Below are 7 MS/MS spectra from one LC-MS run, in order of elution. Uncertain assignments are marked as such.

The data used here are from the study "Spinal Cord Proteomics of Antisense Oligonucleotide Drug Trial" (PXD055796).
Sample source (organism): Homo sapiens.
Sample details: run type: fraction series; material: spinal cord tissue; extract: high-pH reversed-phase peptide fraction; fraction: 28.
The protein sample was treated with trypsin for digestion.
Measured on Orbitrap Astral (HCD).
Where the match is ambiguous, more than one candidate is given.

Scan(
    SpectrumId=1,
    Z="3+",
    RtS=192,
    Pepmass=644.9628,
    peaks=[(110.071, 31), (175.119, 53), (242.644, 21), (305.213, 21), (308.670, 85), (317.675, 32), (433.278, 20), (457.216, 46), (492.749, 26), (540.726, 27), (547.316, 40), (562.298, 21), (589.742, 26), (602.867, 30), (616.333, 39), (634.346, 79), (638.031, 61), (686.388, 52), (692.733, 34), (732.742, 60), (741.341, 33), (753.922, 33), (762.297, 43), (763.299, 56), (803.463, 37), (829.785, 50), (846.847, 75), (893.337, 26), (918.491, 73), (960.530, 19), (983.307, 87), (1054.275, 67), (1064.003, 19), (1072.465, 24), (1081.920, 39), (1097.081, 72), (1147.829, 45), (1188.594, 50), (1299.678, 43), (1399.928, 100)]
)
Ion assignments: [(175.119, "y1 +R"), (762.297, "y6"), (893.337, "y7 +M"), (433.278, "b1 +[TMTpro]-Q"), (547.316, "b2 +N"), (634.346, "b3 +S"), (616.333, "b3-H2O"), (305.213, "cleaved tag"), (763.299, "y6 M+1")]
Possible identities: {"[TMTpro]-QNSLEYMDQNDDR at M+1": "confident, 99%"}
Bond coverage: 6 of 12 | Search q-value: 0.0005 | From protein: Hepatic and glial cell adhesion molecule (HEPACAM, Q14CZ8) | Neutral mass: 1931.867 Da (M+1 peak)

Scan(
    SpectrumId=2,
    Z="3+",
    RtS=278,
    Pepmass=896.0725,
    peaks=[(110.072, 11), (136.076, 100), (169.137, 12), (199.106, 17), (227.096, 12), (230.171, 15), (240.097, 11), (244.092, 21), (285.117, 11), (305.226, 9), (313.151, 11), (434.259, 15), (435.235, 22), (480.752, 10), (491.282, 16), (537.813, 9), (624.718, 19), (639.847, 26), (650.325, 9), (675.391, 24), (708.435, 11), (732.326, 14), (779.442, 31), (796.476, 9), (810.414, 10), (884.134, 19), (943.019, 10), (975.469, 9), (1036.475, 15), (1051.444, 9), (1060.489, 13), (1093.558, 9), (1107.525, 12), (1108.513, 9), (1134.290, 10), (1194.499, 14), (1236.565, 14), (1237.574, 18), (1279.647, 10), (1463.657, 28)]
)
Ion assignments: [(435.235, "y3 +PYR"), (650.325, "y6 +GAS"), (1036.475, "y10"), (1107.525, "y11 +A"), (1236.565, "y12 +E"), (434.259, "b1 +[TMTpro]-E"), (491.282, "b2 +G"), (1060.489, "b6"), (313.151, "int. GASP"), (136.076, "Y immonium"), (1237.574, "y12 M+1")]
Possible identities: {"[TMTpro]-EGYQDYYPEEANGNTGASPYR at M+1": "probable, 90%"}
Bond coverage: 8 of 20 | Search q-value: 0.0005 | From protein: Amyloid-beta A4 precursor protein-binding family A member 2 (APBA2, Q99767) | Neutral mass: 2685.196 Da (M+1 peak)

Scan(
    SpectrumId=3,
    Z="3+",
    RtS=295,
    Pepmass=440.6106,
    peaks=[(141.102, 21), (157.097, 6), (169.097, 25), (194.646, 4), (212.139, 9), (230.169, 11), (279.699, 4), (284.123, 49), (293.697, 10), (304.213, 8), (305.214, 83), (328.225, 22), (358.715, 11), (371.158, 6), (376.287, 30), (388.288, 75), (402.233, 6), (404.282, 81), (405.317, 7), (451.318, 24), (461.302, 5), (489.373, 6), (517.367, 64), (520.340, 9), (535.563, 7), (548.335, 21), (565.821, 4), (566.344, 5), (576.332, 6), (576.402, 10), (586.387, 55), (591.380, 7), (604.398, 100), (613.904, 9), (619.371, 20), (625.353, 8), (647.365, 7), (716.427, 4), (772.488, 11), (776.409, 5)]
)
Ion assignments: [(451.318, "y1 +K[TMTpro]"), (548.335, "y2 +D[Dehydrated]"), (619.371, "y3 +A"), (716.427, "y4 +P"), (358.715, "y4^2"), (402.233, "y5^2 +S"), (404.282, "b1 +[TMTpro]-V"), (517.367, "b2 +L"), (604.398, "b3 +S"), (772.488, "b5 +PA"), (586.387, "b3-H2O"), (376.287, "a1"), (489.373, "a2"), (576.402, "a3"), (141.102, "int. PA-CO"), (169.097, "int. PA"), (305.214, "cleaved tag")]
Possible identities: {"[TMTpro]-VLSPAD[Dehydrated]K[TMTpro]": "probable, 90%"}
Bond coverage: 6 of 6 | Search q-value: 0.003 | From protein: Hemoglobin subunit alpha (HBA1, P69905) | Neutral mass: 1318.810 Da

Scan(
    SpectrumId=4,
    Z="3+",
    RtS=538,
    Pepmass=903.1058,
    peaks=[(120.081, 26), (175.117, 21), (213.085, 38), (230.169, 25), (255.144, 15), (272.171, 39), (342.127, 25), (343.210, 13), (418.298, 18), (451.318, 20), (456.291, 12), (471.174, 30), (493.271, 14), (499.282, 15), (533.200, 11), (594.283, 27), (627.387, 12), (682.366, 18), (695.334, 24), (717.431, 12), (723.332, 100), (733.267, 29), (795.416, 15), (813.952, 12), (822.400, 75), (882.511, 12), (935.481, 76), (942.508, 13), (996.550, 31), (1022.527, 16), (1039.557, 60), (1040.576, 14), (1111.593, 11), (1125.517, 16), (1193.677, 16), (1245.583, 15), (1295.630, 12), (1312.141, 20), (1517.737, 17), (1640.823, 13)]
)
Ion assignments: [(175.117, "y1 +R"), (272.171, "y2 +P"), (343.210, "y3 +A"), (456.291, "y4 +L"), (942.508, "y8"), (1039.557, "y9 +P"), (594.283, "b2 +[TMTpro]-C[Carbamidomethyl]E"), (723.332, "b3 +E"), (822.400, "b4 +V"), (935.481, "b5 +I"), (255.144, "y2-NH3"), (1022.527, "y9-NH3"), (695.334, "a3"), (213.085, "int. PD"), (342.127, "int. PDE"), (471.174, "int. PDEE"), (733.267, "int. PDEEFD"), (120.081, "F immonium")]
Possible identities: {"[TMTpro]-C[Carbamidomethyl]EEVIPDEEFDPQ[Deamidated]NSRLAPR at M+1": "possible, 55%", "[TMTpro]-C[Carbamidomethyl]EEVIPDEEFDPQN[Deamidated]SRLAPR at M+1": "unlikely, 35%"}
From protein: Latent-transforming growth factor beta-binding protein 2 (LTBP2, Q14767) | Neutral mass: 2706.296 Da (M+1 peak)

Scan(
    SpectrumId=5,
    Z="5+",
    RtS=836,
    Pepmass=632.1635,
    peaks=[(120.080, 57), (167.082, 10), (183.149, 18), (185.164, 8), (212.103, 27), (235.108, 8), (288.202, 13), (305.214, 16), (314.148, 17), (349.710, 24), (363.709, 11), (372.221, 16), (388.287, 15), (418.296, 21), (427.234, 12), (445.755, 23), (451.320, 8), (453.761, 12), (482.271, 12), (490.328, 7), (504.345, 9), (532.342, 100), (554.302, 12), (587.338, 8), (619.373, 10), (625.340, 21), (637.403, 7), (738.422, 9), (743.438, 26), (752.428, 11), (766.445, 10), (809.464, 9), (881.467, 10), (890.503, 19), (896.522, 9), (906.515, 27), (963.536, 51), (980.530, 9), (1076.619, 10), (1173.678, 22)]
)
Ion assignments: [(288.202, "y2 +LR"), (554.302, "y4 +HE"), (625.340, "y5 +A"), (738.422, "y6 +L"), (809.464, "y7 +A"), (906.515, "y8 +P"), (453.761, "y8^2"), (963.536, "y9 +G"), (482.271, "y9^2"), (1076.619, "y10 +L"), (1173.678, "y11 +P"), (587.338, "y11^2"), (896.522, "y14^2 +GK[TMTpro]E"), (418.296, "b1 +[TMTpro]-L"), (532.342, "b2 +N"), (743.438, "b4 +PN"), (890.503, "b5 +F"), (504.345, "a2"), (212.103, "int. NP"), (490.328, "int. GK[TMTpro]"), (619.373, "int. GK[TMTpro]E"), (637.403, "int. FGK[TMTpro]"), (752.428, "int. DFGK[TMTpro]"), (766.445, "int. FGK[TMTpro]E"), (120.080, "F immonium"), (305.214, "cleaved tag")]
Possible identities: {"[TMTpro]-LNPNFLVDFGK[TMTpro]EPLGPALAHELR at M+1": "confident, 99%"}
Bond coverage: 14 of 22 | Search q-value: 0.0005 | From protein: Methanethiol oxidase (SELENBP1, Q13228) | Neutral mass: 3155.781 Da (M+1 peak)

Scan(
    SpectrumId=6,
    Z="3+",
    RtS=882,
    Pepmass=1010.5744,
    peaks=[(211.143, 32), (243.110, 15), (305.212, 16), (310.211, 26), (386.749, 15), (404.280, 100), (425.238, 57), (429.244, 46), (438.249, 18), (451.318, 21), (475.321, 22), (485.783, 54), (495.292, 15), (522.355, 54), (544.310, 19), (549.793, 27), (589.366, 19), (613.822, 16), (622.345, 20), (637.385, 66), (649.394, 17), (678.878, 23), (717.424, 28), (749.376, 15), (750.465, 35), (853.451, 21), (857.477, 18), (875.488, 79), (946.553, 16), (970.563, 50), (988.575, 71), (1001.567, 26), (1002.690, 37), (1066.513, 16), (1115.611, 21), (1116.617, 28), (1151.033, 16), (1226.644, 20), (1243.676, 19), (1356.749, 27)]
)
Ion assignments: [(451.318, "y1 +K[TMTpro]"), (522.355, "y2 +A"), (637.385, "y3 +D"), (750.465, "y4 +L"), (1001.567, "y7 +GGH"), (1115.611, "y8 +N"), (1243.676, "y9 +Q"), (622.345, "y9^2"), (1356.749, "y10 +I"), (678.878, "y10^2"), (404.280, "b1 +[TMTpro]-V"), (475.321, "b2 +A"), (589.366, "b3 +N"), (717.424, "b4 +Q"), (875.488, "b6 +AS"), (988.575, "b7 +L"), (549.793, "y8-NH3^2"), (1226.644, "y9-NH3"), (613.822, "y9-NH3^2"), (857.477, "b6-H2O"), (970.563, "b7-H2O"), (211.143, "int. LP"), (243.110, "int. NQ"), (310.211, "int. PLV"), (425.238, "int. PLVD"), (305.212, "cleaved tag"), (1116.617, "y8 M+1")]
Possible identities: {"[TMTpro]-VANQASLPLVDFIIQNGGHLDAK[TMTpro] at M+1": "confident, 99%"}
Bond coverage: 14 of 22 | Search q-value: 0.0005 | From protein: Arf-GAP with SH3 domain, ANK repeat and PH domain-containing protein 3 (ASAP3, Q8TDY4) | Neutral mass: 3028.701 Da (M+1 peak)

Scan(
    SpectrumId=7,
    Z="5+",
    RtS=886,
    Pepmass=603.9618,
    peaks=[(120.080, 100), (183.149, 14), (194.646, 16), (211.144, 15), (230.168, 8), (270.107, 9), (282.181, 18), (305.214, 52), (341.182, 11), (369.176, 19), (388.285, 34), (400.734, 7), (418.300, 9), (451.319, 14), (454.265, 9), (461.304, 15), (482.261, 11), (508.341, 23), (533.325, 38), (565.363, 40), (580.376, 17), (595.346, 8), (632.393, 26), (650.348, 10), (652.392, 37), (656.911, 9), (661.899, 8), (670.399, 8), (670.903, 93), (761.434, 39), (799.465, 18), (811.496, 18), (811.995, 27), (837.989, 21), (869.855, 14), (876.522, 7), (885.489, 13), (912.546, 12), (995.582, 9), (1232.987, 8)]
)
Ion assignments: [(451.319, "y1 +K[TMTpro]"), (508.341, "y2 +G"), (565.363, "y3 +G"), (652.392, "y4 +S"), (799.465, "y5 +F"), (912.546, "y6 +L"), (837.989, "y14^2"), (418.300, "b1 +[TMTpro]-L"), (533.325, "b2 +D"), (632.393, "b3 +V"), (761.434, "b4 +E"), (670.903, "b6^2 +FK[TMTpro]"), (811.496, "b9^2 +PLA"), (995.582, "b13^2"), (661.899, "b6-H2O^2"), (183.149, "int. PL-CO"), (211.144, "int. PL"), (270.107, "int. PDG"), (282.181, "int. PLA"), (369.176, "int. PDGV"), (482.261, "int. PDGVL"), (580.376, "int. FK[TMTpro]"), (595.346, "int. PDGVLL"), (120.080, "F immonium"), (305.214, "cleaved tag"), (811.995, "b9^2 M+1")]
Possible identities: {"[TMTpro]-LDVEFK[TMTpro]PLAPDGVLLFSGGK[TMTpro] at M+1": "confident, 99%"}
Bond coverage: 13 of 19 | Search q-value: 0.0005 | From protein: Basement membrane-specific heparan sulfate proteoglycan core protein (HSPG2, P98160) | Neutral mass: 3014.773 Da (M+1 peak)